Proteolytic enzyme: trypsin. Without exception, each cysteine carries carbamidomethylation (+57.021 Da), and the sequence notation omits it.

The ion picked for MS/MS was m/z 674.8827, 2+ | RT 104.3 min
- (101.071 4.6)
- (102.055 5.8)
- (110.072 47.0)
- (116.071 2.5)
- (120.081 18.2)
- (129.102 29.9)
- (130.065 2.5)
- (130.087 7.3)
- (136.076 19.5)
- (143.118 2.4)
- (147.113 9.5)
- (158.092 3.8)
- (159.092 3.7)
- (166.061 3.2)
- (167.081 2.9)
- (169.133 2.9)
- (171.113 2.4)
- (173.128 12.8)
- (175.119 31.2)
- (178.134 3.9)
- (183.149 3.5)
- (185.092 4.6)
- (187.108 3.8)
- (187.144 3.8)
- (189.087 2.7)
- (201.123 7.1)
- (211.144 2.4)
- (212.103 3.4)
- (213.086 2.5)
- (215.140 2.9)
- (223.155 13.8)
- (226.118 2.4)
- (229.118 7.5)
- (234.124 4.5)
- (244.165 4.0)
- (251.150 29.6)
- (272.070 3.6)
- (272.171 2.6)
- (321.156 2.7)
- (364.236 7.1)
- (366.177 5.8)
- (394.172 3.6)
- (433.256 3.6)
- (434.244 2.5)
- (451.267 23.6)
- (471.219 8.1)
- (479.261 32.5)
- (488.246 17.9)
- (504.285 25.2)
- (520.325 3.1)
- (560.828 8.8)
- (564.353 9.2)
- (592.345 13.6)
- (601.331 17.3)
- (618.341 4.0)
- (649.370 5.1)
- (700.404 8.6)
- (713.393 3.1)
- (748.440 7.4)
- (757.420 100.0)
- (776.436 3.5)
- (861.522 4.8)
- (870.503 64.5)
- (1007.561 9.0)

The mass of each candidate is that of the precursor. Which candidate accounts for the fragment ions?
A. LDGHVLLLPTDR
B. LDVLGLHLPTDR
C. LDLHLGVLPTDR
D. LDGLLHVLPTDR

Result: C, LDLHLGVLPTDR. Ion matches (b and y): 8 for A, 8 for B, 16 for C and 10 for D.

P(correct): 99%
Peak identities: 110.072 is immonium H | 143.118 is int(LG-CO) | 158.092 is y1-NH3 | 171.113 is int(LG) | 175.119 is y1 | 183.149 is int(LP-CO) | 201.123 is a2 | 211.144 is int(LP) | 223.155 is int(LH-CO) | 229.118 is b2 | 251.150 is int(LH) | 364.236 is int(LHL) | 366.177 is int(DLH) | 451.267 is a4 | 471.219 is y4-NH3 | 479.261 is b4 | 488.246 is y4 | 504.285 is y9^2 | 560.828 is y10^2 | 564.353 is a5 | 592.345 is b5 | 601.331 is y5 | 618.341 is y11^2 | 649.370 is b6 | 700.404 is y6 | 748.440 is b7 | 757.420 is y7 | 861.522 is b8 | 870.503 is y8 | 1007.561 is y9